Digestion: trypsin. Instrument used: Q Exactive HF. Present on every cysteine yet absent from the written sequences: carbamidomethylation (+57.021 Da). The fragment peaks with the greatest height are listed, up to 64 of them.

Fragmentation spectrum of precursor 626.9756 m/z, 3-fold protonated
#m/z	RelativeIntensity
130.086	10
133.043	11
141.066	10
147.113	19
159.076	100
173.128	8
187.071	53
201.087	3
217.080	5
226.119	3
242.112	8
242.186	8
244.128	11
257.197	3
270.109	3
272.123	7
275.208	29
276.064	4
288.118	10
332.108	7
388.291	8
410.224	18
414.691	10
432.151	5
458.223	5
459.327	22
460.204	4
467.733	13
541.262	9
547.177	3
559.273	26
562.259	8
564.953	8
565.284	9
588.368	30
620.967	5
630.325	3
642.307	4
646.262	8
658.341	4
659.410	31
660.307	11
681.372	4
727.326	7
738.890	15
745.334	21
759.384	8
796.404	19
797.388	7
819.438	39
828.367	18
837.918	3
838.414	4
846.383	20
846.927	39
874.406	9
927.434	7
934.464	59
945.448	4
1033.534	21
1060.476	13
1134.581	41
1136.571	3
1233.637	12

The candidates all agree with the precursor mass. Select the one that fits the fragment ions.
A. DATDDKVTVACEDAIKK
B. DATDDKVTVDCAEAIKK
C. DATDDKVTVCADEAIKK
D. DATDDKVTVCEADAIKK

B; DATDDKVTVDCAEAIKK.

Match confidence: high
Ion assignments: a2 at 159.076; y8 at 934.464; b2 at 187.071; y10 at 1134.581; y15(2+) at 846.927; y7 at 819.438; y6 at 659.410; y5 at 588.368; y2 at 275.208; y4 at 459.327; y9 at 1033.534; b7 at 745.334; b8 at 846.383; y14(2+) at 796.404; y1 at 147.113; y7(2+) at 410.224; b8-H2O at 828.367; y13(2+) at 738.890; y8(2+) at 467.733; b10 at 1060.476; y11 at 1233.637; int(DK) at 244.128; imm C(cam) at 133.043; y1-NH3 at 130.086; b3 at 288.118; b8-H2O(2+) at 414.691; y15(3+) 13C at 565.284; int(IK) at 242.186; b6 at 646.262; y3 at 388.291; y15(3+) at 564.953; int(AEA) at 272.123; int(TDD) at 332.108; b7-H2O at 727.326; b9-H2O at 927.434; p-H2O(3+) at 620.967; int(TD) at 217.080; int(CAEA) at 432.151; int(DDKV) at 458.223; y12(2+) at 681.372; y15-NH3(2+) at 838.414; int(DC) at 276.064; int(TDDK) at 460.204; b9 at 945.448; b3-H2O at 270.109; int(AE) at 201.087; y2-H2O at 257.197; y15-H2O(2+) at 837.918